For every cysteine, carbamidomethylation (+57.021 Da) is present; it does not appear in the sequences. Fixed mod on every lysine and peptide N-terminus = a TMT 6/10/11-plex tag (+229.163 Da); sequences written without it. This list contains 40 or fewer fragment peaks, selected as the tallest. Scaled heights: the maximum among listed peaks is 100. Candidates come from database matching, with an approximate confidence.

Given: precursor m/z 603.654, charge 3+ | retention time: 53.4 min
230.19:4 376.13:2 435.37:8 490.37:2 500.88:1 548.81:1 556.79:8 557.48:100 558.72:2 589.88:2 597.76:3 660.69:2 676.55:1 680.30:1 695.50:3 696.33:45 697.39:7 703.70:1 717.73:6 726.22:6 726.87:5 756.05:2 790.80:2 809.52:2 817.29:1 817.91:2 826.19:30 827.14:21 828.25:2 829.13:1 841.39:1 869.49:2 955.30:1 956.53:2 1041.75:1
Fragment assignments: nothing assigned
Candidate peptides: no confident match
Neutral mass: 1807.940 Da

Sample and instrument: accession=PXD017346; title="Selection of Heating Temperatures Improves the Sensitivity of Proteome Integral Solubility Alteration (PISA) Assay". The sample was sourced from Homo sapiens. Sample details: material: cell line lysate. Protease: trypsin. Fragmentation was carried out by CID, with Orbitrap Fusion as the instrument. The fragment scans are low resolution (about ±0.5 m/z).